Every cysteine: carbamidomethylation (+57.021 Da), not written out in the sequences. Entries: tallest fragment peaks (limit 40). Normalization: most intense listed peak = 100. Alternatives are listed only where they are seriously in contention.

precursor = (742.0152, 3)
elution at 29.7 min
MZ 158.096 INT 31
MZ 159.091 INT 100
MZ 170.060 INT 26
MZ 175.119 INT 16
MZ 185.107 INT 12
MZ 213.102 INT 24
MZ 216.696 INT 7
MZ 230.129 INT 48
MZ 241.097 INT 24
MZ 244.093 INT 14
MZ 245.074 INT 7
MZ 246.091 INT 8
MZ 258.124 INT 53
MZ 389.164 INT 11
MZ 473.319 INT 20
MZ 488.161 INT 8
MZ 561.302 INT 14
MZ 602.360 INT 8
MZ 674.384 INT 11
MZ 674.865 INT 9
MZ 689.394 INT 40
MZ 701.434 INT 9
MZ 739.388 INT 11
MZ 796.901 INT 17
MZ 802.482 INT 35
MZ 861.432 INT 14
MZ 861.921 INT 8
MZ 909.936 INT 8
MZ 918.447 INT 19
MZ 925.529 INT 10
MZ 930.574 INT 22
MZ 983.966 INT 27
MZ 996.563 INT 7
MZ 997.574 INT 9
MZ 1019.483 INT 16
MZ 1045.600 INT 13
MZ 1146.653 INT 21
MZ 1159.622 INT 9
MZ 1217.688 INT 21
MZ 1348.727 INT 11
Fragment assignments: {"y_4": 473.32, "y_5 +E": 602.36, "y_6 +S": 689.39, "y_7 +L": 802.48, "y_8 +K": 930.57, "y_9 +D": 1045.60, "y_10 +T": 1146.65, "y_11 +A": 1217.69, "y_12 +M": 1348.73, "y_12^2": 674.87, "y_13^2 +E": 739.39, "y_14^2 +D": 796.90, "y_16^2 +NE": 918.45, "y_17^2 +M": 983.97, "y_18^2 +A": 1019.48, "b_2 +WA": 258.12, "b_3 +M": 389.16, "y_16-NH3^2": 909.94, "a_2": 230.13, "int(NE)": 244.09, "int(MN)": 246.09, "int(NEDE)": 488.16, "immonium W": 159.09}
Proposed sequence: WAMNEDEMATDKLSEGIRK
Match confidence: 99%
Calculated mass: 2223.0300 Da
Explained intensity: 69%
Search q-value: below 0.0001
Protein: Transaldolase (EmuJ_000092800, A0A087VYA8)
Taxon: Echinococcus multilocularis
Residues the ladder does not order: N4-E5, G16-K19

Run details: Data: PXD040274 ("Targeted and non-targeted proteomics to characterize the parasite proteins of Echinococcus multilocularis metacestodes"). The sample was prepared from Echinococcus multilocularis. The sample: material: metacestode vesicle tissue; method: nanoLC C18, Q Exactive, data-dependent label-free. Digestion: trypsin. Fragmentation = HCD.